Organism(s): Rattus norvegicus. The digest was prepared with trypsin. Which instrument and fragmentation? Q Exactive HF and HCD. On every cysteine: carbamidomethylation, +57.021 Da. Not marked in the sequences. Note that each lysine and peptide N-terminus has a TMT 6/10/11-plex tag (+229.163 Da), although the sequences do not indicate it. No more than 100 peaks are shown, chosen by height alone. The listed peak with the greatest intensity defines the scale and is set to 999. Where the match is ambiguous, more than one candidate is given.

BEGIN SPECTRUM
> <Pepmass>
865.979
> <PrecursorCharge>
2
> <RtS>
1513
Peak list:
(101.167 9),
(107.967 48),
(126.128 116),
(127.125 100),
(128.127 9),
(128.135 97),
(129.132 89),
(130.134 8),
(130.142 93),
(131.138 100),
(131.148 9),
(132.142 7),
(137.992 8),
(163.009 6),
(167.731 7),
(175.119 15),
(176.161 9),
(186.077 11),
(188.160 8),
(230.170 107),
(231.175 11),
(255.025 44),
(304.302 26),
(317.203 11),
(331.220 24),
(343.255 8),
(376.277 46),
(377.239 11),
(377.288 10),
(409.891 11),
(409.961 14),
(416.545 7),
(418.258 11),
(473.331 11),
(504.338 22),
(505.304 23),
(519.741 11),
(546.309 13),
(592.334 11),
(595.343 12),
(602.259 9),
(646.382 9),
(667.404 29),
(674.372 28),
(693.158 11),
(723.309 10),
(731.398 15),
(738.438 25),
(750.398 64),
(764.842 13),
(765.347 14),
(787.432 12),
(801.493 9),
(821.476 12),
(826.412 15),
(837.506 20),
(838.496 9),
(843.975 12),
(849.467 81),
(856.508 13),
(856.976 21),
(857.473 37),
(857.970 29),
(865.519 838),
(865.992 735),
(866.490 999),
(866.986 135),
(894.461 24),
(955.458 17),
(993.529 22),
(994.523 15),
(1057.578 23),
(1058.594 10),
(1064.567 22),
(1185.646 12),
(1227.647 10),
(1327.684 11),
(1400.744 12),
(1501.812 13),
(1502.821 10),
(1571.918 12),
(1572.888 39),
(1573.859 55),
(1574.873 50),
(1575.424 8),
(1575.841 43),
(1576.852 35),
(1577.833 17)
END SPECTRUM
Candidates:
1. TSQQGYVAYQK	near certain, 99%
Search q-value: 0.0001
Observed mass: 1729.943 Da
Order not fixed by the main ion series: none
Labelled peaks: 376.277 y1, 504.338 y2, 667.404 y3, 738.438 y4, 837.506 y5, 1057.578 y7, 1185.646 y8, 1400.744 y10, 331.220 b1, 418.258 b2, 546.309 b3, 674.372 b4, 731.398 b5, 894.461 b6, 993.529 b7, 1064.567 b8, 1227.647 b9, 856.976 precursor-H2O²⁺, 857.473 precursor-NH3²⁺, 230.170 intact tag, 126.128 reporter, 127.125 reporter, 128.127 reporter, 128.135 reporter, 129.132 reporter, 130.134 reporter, 130.142 reporter, 131.138 reporter, 131.148 reporter, 132.142 reporter M+1, 231.175 intact tag M+1, 857.970 precursor-NH3²⁺ M+1, 994.523 b7 M+1